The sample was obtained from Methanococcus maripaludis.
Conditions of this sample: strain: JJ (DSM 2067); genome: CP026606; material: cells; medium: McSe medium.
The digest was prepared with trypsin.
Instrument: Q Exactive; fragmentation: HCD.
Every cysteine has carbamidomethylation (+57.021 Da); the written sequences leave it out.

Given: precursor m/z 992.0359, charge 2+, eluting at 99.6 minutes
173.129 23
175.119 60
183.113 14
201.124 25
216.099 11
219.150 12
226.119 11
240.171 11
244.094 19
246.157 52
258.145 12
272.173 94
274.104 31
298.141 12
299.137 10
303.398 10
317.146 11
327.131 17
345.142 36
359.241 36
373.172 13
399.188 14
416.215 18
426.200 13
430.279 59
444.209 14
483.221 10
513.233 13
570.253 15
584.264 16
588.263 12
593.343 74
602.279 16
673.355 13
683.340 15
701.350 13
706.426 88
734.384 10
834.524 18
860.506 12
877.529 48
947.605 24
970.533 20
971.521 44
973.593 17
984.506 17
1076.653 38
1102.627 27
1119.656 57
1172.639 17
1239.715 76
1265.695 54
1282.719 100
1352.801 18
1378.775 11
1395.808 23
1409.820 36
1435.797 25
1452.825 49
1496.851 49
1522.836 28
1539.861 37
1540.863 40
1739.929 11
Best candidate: VTDGASGLYELK[Carbamyl]LYAIAR - 90%
Modifications: carbamylation on K12
Share of listed intensity explained: 67%
Bond coverage: 14 of 17
Source protein: 5-amino-6-(D-ribitylamino)uracil--L-tyrosine 4-hydroxyphenyl transferase 2 (cofH2, Q6M160)
Position in protein: 261-278
Observed mass: 1982.057 Da
Order not fixed by the main ion series: V1-T2, D3-G4, E10-L11
Matched peaks:
1282.719	y10
706.426	y6
593.343	y5
175.119	y1
430.279	y4
1119.656	y9
1265.695	y10-NH3
246.157	y2
1452.825	y12
877.529	y7
1540.863	y13 isotope
1539.861	y13
345.142	TDGA internal
359.241	y3
274.104	TDG internal
1522.836	y13-NH3
1102.627	y9-NH3
201.124	b2
1435.797	y12-NH3
173.129	a2
1395.808	y11
244.094	DGA internal
416.215	a5
973.593	y8-NH3
683.340	b8-H2O
570.253	b7-H2O
183.113	b2-H2O
444.209	b5
373.172	b4
673.355	a8
426.200	b5-H2O
513.233	b6-H2O
701.350	b8
258.145	SGL internal
860.506	y7-NH3
298.141	b3-H2O
588.263	b7
216.099	GAS internal
1378.775	y11-NH3